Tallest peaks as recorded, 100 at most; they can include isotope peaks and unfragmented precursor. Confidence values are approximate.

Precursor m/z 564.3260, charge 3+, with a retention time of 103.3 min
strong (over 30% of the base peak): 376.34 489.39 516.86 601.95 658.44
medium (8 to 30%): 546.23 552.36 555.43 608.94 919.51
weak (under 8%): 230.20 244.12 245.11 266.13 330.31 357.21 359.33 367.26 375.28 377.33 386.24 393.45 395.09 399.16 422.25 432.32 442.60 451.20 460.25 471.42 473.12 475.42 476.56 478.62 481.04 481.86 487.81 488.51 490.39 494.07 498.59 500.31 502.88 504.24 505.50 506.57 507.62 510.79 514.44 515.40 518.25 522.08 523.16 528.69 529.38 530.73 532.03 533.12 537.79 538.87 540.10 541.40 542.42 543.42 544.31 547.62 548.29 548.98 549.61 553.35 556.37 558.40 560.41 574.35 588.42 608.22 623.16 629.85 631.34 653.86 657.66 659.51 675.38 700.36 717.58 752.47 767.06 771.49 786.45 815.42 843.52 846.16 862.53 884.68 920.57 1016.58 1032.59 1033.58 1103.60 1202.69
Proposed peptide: [+229.1629]-DTQTDEIVALK[+229.1629] (99%)
Modifications: a TMT 6/10/11-plex tag on the N-terminus and a TMT 6/10/11-plex tag on K11
Chemical formula: C68[13C]8H129N15[15N]2O25
Precursor mass error: +0.4 ppm
Bond coverage: 6 of 10
Taxon: Homo sapiens
Observed mass: 1689.956 Da
Order taken from the database: D1-T4, D5-E6
Peak labels: 330.31 y4^2, 376.34 y1, 377.33 y1 M+1, 460.25 b6^2, 471.42 y2-H2O, 489.39 y2, 490.39 y2 M+1, 516.86 b7^2, 542.42 y3-H2O, 543.42 y3-H2O M+1, 546.23 a3, 560.41 y3, 601.95 b9^2, 658.44 b10^2, 884.68 y6-NH3, 919.51 b6, 920.57 b6 M+1, 1016.58 y7, 1032.59 b7, 1033.58 b7 M+1

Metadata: Organism of origin: Homo sapiens. The sample: run type: fraction series; strain: Jurkat; material: cells; health: T-cell acute lymphoblastic leukemia cell line; time: 4 hours; tmt channels: vehicle (DMSO) x3, ALV1 1 µM, ALV2 1 µM; fraction: 13. The sample was digested using trypsin. Which instrument and fragmentation? Orbitrap Fusion Lumos and CID. Fragment m/z values are accurate only to about 0.5.